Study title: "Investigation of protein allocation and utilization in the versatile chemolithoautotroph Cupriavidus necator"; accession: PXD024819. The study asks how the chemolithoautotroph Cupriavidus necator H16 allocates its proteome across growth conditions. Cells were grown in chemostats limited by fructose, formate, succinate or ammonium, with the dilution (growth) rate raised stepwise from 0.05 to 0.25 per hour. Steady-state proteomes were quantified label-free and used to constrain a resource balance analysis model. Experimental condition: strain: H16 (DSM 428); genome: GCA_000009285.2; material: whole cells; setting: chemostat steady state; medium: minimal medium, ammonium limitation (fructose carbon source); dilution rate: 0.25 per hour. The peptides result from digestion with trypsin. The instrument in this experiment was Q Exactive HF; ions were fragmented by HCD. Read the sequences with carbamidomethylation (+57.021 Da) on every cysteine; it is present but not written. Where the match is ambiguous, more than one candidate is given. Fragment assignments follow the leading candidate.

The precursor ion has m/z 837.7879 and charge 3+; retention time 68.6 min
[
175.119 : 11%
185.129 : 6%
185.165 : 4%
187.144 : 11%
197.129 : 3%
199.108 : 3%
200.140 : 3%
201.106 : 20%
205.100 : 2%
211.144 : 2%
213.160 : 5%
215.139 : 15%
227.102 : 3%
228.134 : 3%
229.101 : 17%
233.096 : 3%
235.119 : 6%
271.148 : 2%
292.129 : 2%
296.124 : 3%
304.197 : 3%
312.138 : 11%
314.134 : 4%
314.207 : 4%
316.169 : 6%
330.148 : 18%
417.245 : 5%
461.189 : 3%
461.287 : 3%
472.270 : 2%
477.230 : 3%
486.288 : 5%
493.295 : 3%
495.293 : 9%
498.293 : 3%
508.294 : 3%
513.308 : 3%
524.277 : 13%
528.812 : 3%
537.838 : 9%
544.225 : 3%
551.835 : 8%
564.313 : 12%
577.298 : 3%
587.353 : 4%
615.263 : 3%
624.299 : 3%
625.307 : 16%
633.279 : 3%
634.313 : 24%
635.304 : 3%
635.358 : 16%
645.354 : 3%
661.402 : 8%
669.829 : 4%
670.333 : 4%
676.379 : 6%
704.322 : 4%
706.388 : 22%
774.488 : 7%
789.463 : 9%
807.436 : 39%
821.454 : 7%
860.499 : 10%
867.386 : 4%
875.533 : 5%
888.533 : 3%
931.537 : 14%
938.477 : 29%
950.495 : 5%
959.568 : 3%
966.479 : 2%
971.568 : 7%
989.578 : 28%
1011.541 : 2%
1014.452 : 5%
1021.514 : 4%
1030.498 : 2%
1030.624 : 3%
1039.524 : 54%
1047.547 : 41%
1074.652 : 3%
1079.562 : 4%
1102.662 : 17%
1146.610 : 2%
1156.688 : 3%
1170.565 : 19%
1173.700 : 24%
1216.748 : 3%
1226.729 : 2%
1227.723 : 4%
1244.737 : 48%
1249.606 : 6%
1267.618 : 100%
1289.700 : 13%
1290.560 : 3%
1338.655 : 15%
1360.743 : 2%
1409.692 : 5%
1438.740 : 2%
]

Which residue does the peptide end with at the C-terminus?
R (arginine).

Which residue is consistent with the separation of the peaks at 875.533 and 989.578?
The difference is 114.045, which corresponds to asparagine (N), residue mass 114.043.

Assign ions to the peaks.
175.119 (y1 +R), 417.245 (y3 +LE), 564.313 (y4 +F), 635.358 (y5 +A), 706.388 (y6 +A), 807.436 (y7 +T), 938.477 (y8 +M), 1039.524 (y9 +T), 1170.565 (y10 +M), 1267.618 (y11 +P), 634.313 (y11++), 1338.655 (y12 +A), 669.829 (y12++), 1409.692 (y13 +A), 215.139 (b2 +TL), 314.207 (b3 +V), 661.402 (b6 +PHL), 774.488 (b7 +L), 875.533 (b8 +T), 989.578 (b9 +N), 495.293 (b9++), 1102.662 (b10 +L), 551.835 (b10++), 1173.700 (b11 +A), 587.353 (b11++), 1244.737 (b12 +A), 1021.514 (y9-H2O), 1249.606 (y11-H2O), 625.307 (y11-H2O++), 197.129 (b2-H2O), 971.568 (b9-H2O), 486.288 (b9-H2O++), 1226.729 (b12-H2O), 187.144 (a2), 1216.748 (a12), 185.129 (int LA), 185.165 (int LV-CO), 200.140 (int NL-CO), 201.106 (int PM-CO), 205.100 (int MT-CO), 213.160 (int LV), 228.134 (int NL), 229.101 (int PM), 233.096 (int MT), 235.119 (int PH), 312.138 (int PMT-H2O), 330.148 (int PMT), 461.189 (int PMTM), 461.287 (int PHLL), 676.379 (int PHLLTN), 670.333 (y12++ isotope)

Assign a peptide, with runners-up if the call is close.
{"TLVPHLLTNLAAPMTMTAAFLER": "very strong, 99%"}